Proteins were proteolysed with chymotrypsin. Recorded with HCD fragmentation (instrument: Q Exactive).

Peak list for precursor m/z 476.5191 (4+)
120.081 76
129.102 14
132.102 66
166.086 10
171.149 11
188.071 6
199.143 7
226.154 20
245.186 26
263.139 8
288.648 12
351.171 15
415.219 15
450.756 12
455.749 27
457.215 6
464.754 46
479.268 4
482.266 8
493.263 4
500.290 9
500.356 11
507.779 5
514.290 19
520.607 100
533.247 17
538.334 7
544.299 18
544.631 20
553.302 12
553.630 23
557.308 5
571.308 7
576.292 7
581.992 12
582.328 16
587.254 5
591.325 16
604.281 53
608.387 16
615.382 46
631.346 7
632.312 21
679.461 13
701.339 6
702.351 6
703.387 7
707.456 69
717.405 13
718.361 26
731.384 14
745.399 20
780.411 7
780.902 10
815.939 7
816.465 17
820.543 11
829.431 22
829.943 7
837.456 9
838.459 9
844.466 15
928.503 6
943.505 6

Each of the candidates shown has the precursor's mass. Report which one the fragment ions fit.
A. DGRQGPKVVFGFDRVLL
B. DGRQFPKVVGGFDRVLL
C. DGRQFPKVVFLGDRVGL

DGRQFPKVVGGFDRVLL, listed as B.

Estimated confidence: secure, 99%
Annotation:
imm F 120.081
y1 132.102
VV-CO internal 171.149
VV internal 199.143
PK internal 226.154
y2 245.186
b6^2 351.171
b7^2 415.219
b8-H2O^2 455.749
b4 457.215
b8^2 464.754
y4 500.356
b9^2 514.290
b14^3 520.607
PKVVGG internal 538.334
b15^3 553.630
b11^2 571.308
a5 576.292
b5-NH3 587.254
b16^3 591.325
b5 604.281
y5 615.382
b6 701.339
b13^2 702.351
b14^2 780.411
b7 829.431
b15^2 829.943
b8 928.503